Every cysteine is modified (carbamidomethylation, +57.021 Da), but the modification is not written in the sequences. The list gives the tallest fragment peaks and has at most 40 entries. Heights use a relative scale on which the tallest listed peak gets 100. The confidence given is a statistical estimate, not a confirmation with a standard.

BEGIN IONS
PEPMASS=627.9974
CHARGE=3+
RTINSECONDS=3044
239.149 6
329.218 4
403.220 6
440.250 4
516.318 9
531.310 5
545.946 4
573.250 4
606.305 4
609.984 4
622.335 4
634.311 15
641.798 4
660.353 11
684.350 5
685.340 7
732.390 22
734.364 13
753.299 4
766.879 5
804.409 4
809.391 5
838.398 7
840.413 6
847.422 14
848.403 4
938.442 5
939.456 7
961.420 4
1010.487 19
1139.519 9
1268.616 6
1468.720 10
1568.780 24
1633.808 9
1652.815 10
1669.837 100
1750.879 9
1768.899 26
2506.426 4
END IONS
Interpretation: LVTTTVKEYDSEQLQK (prob. 0.99)
Monoisotopic mass: 1880.9731 Da; Share of listed intensity explained: 69%; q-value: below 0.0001; Neutral mass: 1880.970 Da; Order not fixed by the main ion series: T5-V6, S11-E12, Q13-L14, Q15-K16
Assigned peaks: 1669.837 y14+ | 1768.899 y15+ | 1568.780 y13+ | 732.390 y6+ | 1010.487 y8+ | 634.311 y10++ | 847.422 y7+ | 734.364 y12++ | 1652.815 y14-NH3+ | 1139.519 y9+ | 516.318 y4+ | 1750.879 y15-H2O+ | 403.220 internal-VTTT | 622.335 precursor-NH3+++ | 804.409 b14++ | 329.218 internal-TVK

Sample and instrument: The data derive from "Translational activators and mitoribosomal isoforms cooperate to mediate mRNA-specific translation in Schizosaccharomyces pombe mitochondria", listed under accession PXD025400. The sample material stems from Schizosaccharomyces pombe 927. Experimental condition: material: mitochondria; extract: anti-cMyc immunoprecipitate. Protein cleavage by trypsin. Note that the instrument was timsTOF Pro.